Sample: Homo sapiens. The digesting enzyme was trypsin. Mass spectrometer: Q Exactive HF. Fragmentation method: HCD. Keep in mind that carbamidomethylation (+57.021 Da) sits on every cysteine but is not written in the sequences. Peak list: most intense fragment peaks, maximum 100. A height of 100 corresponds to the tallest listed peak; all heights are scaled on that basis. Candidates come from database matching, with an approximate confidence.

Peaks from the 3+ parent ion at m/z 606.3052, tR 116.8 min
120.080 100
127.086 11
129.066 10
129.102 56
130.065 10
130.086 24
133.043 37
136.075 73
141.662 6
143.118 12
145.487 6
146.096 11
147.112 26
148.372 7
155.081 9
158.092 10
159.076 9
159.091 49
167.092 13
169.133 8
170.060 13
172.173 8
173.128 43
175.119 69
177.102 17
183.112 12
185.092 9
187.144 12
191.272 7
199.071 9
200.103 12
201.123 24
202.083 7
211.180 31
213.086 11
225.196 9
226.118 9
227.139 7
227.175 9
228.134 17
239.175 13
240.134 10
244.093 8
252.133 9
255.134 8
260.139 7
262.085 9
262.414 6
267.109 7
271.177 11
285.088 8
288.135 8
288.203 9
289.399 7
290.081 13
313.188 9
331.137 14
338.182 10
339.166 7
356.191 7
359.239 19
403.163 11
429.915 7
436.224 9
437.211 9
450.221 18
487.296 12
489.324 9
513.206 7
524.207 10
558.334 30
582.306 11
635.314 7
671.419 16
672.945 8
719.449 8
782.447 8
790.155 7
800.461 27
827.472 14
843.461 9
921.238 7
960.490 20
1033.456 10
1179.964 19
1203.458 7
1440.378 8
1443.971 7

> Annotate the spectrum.
175.119,y1
159.091,imm. W
173.128,a2
133.043,imm. C(cam)
558.334,y5
800.461,y7
201.123,b2
960.490,y8
359.239,y3
671.419,y6
183.112,b2-H2O
487.296,y4
403.163,internal-TWD
271.177,y2-NH3
158.092,y1-NH3
313.188,internal-LAQ
288.203,y2
782.447,y7-H2O
244.093,internal-DGA
356.191,internal-GAQV

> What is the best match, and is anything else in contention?
VTWDGAQVCELAQALR [0.99]

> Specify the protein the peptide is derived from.
Proto-oncogene vav (VAV1, P15498), residues 23 to 38.